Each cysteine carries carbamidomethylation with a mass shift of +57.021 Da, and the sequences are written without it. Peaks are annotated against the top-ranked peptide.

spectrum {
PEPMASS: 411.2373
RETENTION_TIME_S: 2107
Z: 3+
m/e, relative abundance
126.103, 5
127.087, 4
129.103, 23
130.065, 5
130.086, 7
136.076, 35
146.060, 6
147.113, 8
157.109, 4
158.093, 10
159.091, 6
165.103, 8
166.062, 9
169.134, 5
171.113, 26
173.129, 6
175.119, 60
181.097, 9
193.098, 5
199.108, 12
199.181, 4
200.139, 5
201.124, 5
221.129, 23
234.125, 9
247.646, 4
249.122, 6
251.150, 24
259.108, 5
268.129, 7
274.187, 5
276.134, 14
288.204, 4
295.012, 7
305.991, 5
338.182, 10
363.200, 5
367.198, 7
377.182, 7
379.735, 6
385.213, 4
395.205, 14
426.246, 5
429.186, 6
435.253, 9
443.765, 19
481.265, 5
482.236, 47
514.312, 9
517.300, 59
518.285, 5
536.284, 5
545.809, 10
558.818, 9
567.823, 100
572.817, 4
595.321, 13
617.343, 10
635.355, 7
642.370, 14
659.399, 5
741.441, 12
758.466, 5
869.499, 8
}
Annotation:
  157.109 y1-H2O
  158.093 y1-NH3
  171.113 a2
  173.129 int(SI-CO)
  175.119 y1
  181.097 b2-H2O
  199.108 b2
  201.124 int(SI)
  221.129 int(TF-CO)
  249.122 int(TF)
  276.134 int(FQ)
  377.182 int(TFQ)
  379.735 y6++
  435.253 y7-NH3++
  443.765 y7++
  514.312 y4-NH3
  517.300 y8++
  558.818 y9-H2O++
  567.823 y9++
  642.370 y5-NH3
  659.399 y5
  741.441 y6-NH3
  758.466 y6
  869.499 y7-NH3
Hits:
#1 PTFQVQSIRR [near certain, 99%]
PTMs: none
Molecular formula: C54H90N18O15
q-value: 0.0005
From protein: Beta-crystallin A4 (CRYBA4, P53673)
Position in protein: 184-193
Taxon: Homo sapiens
Measured neutral mass: 1230.690 Da
Order not shown by the fragments: Q6-R9

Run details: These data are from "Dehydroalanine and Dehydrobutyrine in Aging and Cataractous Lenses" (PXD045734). organism=Homo sapiens. Recorded for this sample: material: lens fiber cells; extract: urea-insoluble fraction; lens region: cortex. Proteins were cut into peptides with trypsin. MS/MS on Q Exactive, fragmentation by HCD.